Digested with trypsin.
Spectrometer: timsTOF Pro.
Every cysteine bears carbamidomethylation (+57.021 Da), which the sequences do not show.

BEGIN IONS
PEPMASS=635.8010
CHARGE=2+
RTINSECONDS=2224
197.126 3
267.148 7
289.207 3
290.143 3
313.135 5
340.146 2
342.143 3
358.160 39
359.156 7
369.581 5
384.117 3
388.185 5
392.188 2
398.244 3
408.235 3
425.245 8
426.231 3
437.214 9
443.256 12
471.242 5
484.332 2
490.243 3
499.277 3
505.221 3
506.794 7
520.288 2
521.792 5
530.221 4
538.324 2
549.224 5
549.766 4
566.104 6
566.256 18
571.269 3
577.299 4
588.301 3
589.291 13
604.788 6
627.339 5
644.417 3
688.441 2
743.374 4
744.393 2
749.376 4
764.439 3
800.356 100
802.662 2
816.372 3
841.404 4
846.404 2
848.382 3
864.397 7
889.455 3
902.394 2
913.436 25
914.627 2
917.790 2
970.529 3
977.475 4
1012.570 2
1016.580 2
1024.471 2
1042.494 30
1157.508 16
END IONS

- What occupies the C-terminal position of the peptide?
  Residue: arginine (R).

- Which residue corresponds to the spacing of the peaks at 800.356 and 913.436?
  The gap equals 113.080 and corresponds to leucine or isoleucine (L/I), which has a residue mass of 113.084.

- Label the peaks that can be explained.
  290.143 is y(2) +DR | 437.214 is y(3) +F | 566.256 is y(4) +E | 800.356 is y(6) +YA | 913.436 is y(7) +L | 1157.508 is y(9) +DE | 358.160 is b(3) +LDE | 471.242 is b(4) +L | 549.224 is y(4)-NH3 | 1024.471 is y(8)-H2O | 340.146 is b(3)-H2O | 816.372 is b(7)-H2O

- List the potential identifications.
  LDELYAEFDR
Assignment confidence: near certain, 99%